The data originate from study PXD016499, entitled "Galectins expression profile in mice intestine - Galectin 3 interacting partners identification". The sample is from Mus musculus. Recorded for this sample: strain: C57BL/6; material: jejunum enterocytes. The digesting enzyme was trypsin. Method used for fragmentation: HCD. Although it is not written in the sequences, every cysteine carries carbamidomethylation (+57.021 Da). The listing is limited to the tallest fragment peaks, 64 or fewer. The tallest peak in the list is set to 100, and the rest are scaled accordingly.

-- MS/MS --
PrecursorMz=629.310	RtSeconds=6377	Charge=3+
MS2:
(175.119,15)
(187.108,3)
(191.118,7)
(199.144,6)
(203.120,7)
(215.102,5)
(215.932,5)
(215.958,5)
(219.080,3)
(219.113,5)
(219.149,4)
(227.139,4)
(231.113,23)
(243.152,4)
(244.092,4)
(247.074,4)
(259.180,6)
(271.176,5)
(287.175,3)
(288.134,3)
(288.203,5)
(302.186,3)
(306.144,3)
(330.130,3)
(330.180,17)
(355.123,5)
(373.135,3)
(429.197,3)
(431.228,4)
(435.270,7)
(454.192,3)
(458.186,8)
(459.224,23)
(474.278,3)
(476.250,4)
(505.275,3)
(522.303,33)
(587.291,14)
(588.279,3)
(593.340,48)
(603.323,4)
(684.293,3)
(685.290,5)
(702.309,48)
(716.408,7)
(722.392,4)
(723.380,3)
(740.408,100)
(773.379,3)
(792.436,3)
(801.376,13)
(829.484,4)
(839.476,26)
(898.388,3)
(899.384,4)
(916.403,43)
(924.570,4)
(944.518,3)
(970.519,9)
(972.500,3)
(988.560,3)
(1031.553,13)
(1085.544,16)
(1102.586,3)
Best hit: (+26)-FGVEQDVDMVFASFIR
Estimated probability: 0.90
Intensity explained: 82%
Observed mass: 1884.908 Da
Residues whose order the peaks leave open: F1-G2, Q5-D6
Fragment annotation:
740.408,y6
702.309,b6
593.340,y5
916.403,b8
522.303,y4
839.476,y7
231.113,b2
459.224,b4
330.180,b3
1085.544,y9
175.119,y1
801.376,b7
970.519,y8
458.186,QDVD internal
435.270,y3
191.118,FA-CO internal
203.120,a2
271.176,y2-NH3
215.102,DV internal
219.113,FA internal
288.203,y2
355.123,EQD-H2O internal
899.384,b8-NH3
247.074,DM internal
431.228,a4
722.392,y6-H2O
244.092,QD internal
219.080,DM-CO internal
723.380,y6-NH3
302.186,a3
373.135,EQD internal
306.144,FAS internal
187.108,DV-CO internal
773.379,a7
330.130,DVD internal
288.134,FAS-H2O internal
505.275,y4-NH3
898.388,b8-H2O
684.293,b6-H2O